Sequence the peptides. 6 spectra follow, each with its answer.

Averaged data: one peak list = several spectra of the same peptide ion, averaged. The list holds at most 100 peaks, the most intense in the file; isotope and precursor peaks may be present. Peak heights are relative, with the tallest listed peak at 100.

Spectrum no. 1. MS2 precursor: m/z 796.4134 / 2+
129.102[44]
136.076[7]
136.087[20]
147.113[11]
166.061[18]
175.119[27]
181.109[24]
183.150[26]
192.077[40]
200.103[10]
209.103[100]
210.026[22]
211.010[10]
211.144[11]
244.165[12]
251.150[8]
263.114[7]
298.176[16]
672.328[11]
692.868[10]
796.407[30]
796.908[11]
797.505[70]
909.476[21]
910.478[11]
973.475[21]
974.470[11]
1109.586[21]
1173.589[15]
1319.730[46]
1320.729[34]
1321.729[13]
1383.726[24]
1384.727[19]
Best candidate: AHPLSLGMLGM[+15.9949]HGVR - 0.85; or AHPLSLGM[+15.9949]LGMHGVR - 0.05
Marked peaks (top candidate):
* 175.119 = y1
* 181.109 = a2
* 209.103 = b2
* 298.176 = internal-PLS
* 672.328 = y6
* 796.407 = precursor^2+
* 796.908 = precursor^2+ isotope
* 909.476 = y9-CH4SO
* 910.478 = y9-CH4SO isotope
* 973.475 = y9
* 974.470 = y9 isotope
* 1109.586 = y11-CH4SO
* 1173.589 = y11
* 1319.730 = y13-CH4SO
* 1320.729 = y13-CH4SO isotope
* 1321.729 = y13-CH4SO 2nd isotope
* 1383.726 = y13
* 1384.727 = y13 isotope

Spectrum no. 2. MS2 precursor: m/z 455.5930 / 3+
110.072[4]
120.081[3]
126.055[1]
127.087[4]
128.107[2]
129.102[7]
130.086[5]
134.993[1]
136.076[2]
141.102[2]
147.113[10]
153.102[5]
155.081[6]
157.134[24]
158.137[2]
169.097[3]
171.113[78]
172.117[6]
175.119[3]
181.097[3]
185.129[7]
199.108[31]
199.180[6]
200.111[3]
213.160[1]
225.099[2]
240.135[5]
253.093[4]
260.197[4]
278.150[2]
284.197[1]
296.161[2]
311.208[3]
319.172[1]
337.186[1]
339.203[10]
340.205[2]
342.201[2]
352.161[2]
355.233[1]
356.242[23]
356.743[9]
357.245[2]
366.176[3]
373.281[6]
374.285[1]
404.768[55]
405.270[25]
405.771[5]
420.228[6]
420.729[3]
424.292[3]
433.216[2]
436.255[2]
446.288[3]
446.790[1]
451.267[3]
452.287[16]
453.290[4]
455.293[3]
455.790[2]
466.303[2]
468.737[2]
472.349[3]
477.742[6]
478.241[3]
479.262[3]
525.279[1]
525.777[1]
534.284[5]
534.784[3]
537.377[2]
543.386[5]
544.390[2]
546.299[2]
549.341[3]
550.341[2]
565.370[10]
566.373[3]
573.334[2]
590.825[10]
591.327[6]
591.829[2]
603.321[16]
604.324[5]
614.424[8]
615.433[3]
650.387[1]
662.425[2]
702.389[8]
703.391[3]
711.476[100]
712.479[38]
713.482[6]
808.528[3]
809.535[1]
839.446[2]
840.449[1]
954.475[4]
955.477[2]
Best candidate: AILIDHVGLNGSR - 0.99
Marked peaks:
* 110.072 = immonium H
* 157.134 = a2
* 158.137 = a2 isotope
* 175.119 = y1
* 185.129 = b2
* 319.172 = y3
* 420.228 = y8^2+
* 420.729 = y8^2+ isotope
* 433.216 = y4
* 468.737 = y9-H2O^2+
* 477.742 = y9^2+
* 478.241 = y9^2+ isotope
* 525.279 = y10-H2O^2+
* 525.777 = y10-H2O^2+ isotope
* 534.284 = y10^2+
* 534.784 = y10^2+ isotope
* 546.299 = y5
* 590.825 = y11^2+
* 591.327 = y11^2+ isotope
* 591.829 = y11^2+ 2nd isotope
* 603.321 = y6
* 604.324 = y6 isotope
* 702.389 = y7
* 703.391 = y7 isotope
* 839.446 = y8
* 840.449 = y8 isotope
* 954.475 = y9
* 955.477 = y9 isotope

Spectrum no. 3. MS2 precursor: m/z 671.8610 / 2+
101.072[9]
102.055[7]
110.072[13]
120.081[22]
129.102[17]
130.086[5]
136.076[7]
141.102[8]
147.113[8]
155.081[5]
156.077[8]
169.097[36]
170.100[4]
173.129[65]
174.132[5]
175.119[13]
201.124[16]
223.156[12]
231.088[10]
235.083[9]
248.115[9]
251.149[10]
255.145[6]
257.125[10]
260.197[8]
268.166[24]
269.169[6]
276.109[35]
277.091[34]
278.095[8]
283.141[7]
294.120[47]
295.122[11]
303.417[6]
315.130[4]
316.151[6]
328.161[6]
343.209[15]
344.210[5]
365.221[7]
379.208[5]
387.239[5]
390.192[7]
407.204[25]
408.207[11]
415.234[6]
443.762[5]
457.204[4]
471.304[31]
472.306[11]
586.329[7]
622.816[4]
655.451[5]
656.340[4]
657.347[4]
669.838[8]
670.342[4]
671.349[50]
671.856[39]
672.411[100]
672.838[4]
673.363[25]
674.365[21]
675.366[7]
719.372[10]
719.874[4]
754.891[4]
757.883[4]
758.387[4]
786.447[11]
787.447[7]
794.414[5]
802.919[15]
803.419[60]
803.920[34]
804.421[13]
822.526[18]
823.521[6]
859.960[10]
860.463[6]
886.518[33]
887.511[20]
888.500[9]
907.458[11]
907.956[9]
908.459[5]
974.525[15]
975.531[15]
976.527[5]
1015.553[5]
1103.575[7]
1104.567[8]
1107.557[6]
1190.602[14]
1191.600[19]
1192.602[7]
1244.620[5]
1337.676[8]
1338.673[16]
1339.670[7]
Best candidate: AANAEPLLM[+15.9949]QIR - 0.90
Marked peaks:
* 101.072 = immonium Q
* 102.055 = immonium E
* 175.119 = y1
* 257.125 = b3
* 328.161 = b4
* 443.762 = y7^2+
* 457.204 = b5
* 671.856 = precursor^2+
* 822.526 = y7-CH4SO
* 823.521 = y7-CH4SO isotope
* 886.518 = y7
* 887.511 = y7 isotope
* 888.500 = y7 2nd isotope
* 1015.553 = y8

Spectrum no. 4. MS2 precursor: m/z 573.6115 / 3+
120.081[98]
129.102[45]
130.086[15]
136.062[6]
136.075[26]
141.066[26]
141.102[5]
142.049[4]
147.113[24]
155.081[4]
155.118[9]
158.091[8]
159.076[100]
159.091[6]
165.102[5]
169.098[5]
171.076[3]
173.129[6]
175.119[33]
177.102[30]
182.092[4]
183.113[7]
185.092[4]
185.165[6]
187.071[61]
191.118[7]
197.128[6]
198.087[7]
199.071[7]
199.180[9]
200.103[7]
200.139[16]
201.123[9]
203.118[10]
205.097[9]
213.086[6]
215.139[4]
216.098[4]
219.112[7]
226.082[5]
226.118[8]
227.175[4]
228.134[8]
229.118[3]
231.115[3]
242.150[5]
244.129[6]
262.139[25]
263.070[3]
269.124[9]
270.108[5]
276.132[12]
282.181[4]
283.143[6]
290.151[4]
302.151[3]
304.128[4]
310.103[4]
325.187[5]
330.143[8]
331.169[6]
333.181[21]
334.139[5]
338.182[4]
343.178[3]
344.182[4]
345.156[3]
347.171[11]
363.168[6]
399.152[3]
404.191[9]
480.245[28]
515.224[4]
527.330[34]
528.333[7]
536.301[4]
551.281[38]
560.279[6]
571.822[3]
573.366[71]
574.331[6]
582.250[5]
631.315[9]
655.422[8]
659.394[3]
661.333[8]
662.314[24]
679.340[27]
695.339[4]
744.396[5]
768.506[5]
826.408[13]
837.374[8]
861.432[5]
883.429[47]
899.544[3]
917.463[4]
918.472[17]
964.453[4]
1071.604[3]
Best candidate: ADGAM[+15.9949]DAGN[+0.9840]MLKPALAR - 0.99
Marked peaks:
* 158.091 = y1-NH3
* 159.076 = a2
* 175.119 = y1
* 187.071 = b2
* 216.098 = a3
* 226.082 = b3-H2O
* 282.181 = internal-PAL
* 527.330 = y5
* 528.333 = y5 isotope
* 536.301 = y10^2+
* 571.822 = y11^2+
* 655.422 = y6
* 768.506 = y7
* 899.544 = y8
* 1071.604 = y10

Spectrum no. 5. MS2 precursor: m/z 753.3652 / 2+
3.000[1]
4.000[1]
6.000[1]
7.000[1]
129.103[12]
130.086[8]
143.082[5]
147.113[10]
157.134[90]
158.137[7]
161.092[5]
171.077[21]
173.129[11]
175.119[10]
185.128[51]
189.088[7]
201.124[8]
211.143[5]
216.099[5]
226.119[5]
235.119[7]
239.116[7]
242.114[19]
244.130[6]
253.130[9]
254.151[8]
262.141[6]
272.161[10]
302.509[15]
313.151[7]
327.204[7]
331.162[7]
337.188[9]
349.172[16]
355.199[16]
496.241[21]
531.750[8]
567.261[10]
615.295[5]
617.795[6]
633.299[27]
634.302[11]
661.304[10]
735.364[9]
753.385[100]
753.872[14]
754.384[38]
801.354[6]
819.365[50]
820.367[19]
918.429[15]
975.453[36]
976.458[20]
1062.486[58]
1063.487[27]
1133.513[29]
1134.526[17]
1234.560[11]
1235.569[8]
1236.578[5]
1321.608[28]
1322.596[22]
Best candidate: AISTASGVGEHFSDK - 0.99
Marked peaks:
* 129.103 = y1-H2O
* 130.086 = y1-NH3
* 147.113 = y1
* 157.134 = a2
* 158.137 = a2 isotope
* 161.092 = internal-ST-CO
* 171.077 = internal-ST-H2O
* 173.129 = internal-IS-CO
* 185.128 = b2
* 189.088 = internal-ST
* 201.124 = internal-IS
* 216.099 = internal-ASG
* 244.130 = y2-H2O
* 254.151 = b3-H2O
* 262.141 = y2
* 272.161 = b3
* 331.162 = y3-H2O
* 349.172 = y3
* 355.199 = b4-H2O
* 496.241 = y4
* 531.750 = y10^2+
* 567.261 = y11^2+
* 615.295 = y5-H2O
* 617.795 = y12^2+
* 633.299 = y5
* 634.302 = y5 isotope
* 661.304 = y13^2+
* 801.354 = y7-H2O
* 819.365 = y7
* 820.367 = y7 isotope
* 918.429 = y8
* 975.453 = y9
* 976.458 = y9 isotope
* 1062.486 = y10
* 1063.487 = y10 isotope
* 1133.513 = y11
* 1134.526 = y11 isotope
* 1234.560 = y12
* 1235.569 = y12 isotope
* 1236.578 = y12 2nd isotope
* 1321.608 = y13
* 1322.596 = y13 isotope

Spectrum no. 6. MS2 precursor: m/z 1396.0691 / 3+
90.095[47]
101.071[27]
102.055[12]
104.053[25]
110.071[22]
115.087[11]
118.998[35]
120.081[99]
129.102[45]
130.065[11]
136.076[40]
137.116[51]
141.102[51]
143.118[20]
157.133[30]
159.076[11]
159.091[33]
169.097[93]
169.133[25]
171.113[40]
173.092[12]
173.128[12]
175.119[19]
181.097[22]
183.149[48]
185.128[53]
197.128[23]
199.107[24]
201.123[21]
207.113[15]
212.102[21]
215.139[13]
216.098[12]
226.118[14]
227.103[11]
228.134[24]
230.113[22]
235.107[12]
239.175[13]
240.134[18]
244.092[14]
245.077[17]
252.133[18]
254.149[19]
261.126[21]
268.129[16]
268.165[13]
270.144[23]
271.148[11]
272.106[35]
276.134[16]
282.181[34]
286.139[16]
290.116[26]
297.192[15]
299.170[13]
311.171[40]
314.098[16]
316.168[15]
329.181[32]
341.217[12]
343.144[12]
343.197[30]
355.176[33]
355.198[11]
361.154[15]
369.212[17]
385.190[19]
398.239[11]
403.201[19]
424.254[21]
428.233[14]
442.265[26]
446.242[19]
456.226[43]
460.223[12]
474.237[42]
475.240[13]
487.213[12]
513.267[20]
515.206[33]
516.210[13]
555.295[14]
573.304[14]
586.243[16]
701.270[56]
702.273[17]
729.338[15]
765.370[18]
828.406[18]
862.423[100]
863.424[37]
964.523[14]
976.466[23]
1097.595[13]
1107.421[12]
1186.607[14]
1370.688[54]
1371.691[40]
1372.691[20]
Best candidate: ALMSAVPIPDPDLEKNKTIQLLEGELPSPINPPSGCVFR - 0.90
Marked peaks:
* 101.071 = immonium Q
* 102.055 = immonium E
* 104.053 = immonium M
* 120.081 = immonium F
* 157.133 = a2
* 175.119 = y1
* 185.128 = b2
* 268.165 = internal-AVP
* 272.106 = internal-MSA-H2O
* 290.116 = internal-MSA
* 316.168 = b3
* 343.197 = internal-TIQ
* 355.198 = internal-SAVP
* 385.190 = b4-H2O
* 403.201 = b4
* 446.242 = a5
* 456.226 = b5-H2O
* 474.237 = b5
* 475.240 = b5 isotope
* 555.295 = b6-H2O
* 573.304 = b6
* 765.370 = y7
* 862.423 = y8
* 863.424 = y8 isotope
* 976.466 = y9
* 1186.607 = y11
* 1370.688 = y13
* 1371.691 = y13 isotope
* 1372.691 = y13 2nd isotope

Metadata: The analysed material came from Escherichia coli. The experiment used HCD for fragmentation.